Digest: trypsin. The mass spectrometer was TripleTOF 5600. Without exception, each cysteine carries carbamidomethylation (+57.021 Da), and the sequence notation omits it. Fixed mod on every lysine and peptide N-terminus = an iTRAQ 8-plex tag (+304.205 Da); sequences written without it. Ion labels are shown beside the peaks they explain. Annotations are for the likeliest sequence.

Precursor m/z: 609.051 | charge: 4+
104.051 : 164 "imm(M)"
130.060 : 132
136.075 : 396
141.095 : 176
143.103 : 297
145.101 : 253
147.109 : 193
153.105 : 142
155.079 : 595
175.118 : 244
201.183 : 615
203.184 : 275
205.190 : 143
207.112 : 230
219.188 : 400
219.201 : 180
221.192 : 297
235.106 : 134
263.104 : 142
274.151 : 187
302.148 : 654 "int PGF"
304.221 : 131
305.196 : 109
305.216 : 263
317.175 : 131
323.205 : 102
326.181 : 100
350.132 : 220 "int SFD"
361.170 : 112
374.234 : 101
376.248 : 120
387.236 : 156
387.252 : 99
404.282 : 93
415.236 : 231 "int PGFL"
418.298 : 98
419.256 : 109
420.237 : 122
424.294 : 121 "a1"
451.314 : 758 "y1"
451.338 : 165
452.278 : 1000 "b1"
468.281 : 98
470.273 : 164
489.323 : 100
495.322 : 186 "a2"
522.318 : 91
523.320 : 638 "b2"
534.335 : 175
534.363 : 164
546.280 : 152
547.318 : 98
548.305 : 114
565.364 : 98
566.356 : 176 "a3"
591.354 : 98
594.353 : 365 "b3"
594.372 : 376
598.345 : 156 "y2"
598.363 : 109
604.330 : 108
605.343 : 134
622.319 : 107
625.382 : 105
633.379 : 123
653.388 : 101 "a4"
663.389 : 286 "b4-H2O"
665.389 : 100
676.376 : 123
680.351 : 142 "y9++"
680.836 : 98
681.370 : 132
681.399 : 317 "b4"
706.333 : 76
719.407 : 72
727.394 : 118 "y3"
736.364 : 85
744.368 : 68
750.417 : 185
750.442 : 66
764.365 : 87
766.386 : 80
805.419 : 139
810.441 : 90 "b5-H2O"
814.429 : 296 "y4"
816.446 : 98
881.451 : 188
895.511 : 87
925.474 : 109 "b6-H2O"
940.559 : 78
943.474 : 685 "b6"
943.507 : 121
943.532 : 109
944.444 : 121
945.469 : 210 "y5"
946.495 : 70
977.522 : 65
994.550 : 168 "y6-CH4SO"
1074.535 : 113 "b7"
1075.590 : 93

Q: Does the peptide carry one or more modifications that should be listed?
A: Yes (oxidation on M15).

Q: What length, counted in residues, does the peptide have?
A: It has 16 residues.

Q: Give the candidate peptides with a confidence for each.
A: FAASFDMPGFLMSEM(+15.99)K 90%

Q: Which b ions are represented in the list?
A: b1, b2, b3, b4, b6 and b7.

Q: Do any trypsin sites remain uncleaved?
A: Missed cleavages: none.

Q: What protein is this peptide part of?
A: Serine hydroxymethyltransferase (Ahy_B03g061764, A0A444ZRW6), residues 456 to 471; it is shared, with other genes numbering 2.

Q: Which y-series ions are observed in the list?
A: y1, y2, y3, y4, y5 and y9.